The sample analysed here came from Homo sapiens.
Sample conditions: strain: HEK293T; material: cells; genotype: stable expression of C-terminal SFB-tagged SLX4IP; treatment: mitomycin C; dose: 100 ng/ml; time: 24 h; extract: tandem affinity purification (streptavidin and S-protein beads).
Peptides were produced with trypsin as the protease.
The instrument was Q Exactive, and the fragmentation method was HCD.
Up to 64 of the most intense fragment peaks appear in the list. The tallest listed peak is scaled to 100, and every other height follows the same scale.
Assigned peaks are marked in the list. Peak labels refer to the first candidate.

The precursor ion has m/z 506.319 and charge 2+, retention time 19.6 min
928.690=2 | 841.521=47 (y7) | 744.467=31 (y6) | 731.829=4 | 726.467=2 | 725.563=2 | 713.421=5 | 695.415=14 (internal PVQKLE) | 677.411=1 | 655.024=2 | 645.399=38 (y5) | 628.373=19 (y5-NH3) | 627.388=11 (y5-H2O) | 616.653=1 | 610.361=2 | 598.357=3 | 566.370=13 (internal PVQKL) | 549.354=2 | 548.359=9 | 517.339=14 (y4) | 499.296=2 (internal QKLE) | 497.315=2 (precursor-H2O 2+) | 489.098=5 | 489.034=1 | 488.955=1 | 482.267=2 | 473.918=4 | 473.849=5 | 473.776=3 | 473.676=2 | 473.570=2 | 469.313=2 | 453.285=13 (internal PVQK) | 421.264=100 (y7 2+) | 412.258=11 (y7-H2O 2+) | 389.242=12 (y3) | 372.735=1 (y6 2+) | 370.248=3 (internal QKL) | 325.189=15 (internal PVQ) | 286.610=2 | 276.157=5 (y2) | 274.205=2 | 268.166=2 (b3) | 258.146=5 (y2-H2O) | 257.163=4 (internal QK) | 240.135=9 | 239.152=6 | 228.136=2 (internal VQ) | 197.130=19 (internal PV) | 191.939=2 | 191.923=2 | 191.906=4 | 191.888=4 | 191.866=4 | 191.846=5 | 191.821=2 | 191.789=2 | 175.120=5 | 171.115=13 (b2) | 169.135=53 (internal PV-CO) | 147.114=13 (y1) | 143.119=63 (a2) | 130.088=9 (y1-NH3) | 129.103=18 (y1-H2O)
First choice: GLPVQKLEK, near certain, 99%
Mods: none
Molecular formula: C46H82N12O13
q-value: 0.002
Protein's organism: Homo sapiens
Specificity: one end was not made by the enzyme
Order not fixed by the main ion series: G1-L2